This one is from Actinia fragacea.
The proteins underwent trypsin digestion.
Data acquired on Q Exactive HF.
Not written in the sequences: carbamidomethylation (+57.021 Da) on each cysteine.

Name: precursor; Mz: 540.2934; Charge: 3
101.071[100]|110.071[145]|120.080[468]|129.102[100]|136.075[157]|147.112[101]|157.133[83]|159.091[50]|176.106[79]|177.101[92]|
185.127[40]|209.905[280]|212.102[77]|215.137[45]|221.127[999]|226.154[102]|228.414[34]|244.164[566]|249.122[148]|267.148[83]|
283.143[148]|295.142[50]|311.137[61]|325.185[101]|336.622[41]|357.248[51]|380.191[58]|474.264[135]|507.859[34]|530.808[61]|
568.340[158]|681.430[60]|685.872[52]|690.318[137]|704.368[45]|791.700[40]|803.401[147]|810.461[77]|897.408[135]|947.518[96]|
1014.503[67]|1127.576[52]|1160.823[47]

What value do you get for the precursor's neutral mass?
By the relation M = (m/z − 1.00728) × 3, M is 1617.858 Da.

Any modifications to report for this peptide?
The answer is no.

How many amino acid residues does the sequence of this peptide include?
Its length is 13 residues.

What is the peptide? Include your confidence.
#1 TFFYLHELPNIPK [secure, 99%]

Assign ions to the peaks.
a2 221.127, y2 244.164, immonium F 120.080, y5 568.340, immonium Y 136.075, int(FY-CO) 283.143, b2 249.122, immonium H 110.071, y8^2+ 474.264, y2-H2O 226.154, int(LPN) 325.185, y1 147.112, y1-H2O 129.102, y8 947.518, int(FF-CO) 267.148, y7 810.461, int(PN) 212.102, y9^2+ 530.808, int(FY) 311.137, y6 681.430, int(LHE) 380.191, y11^2+ 685.872, y3 357.248, int(FF) 295.142

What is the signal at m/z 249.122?
m/z 249.122 corresponds to b2, i.e. the first 2 residues (TF), charge 1+.

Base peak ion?
The identity of the m/z 221.127 peak is a2: the first 2 residues (TF), charge 1+, minus CO.

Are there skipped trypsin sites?
Missed cleavages: none.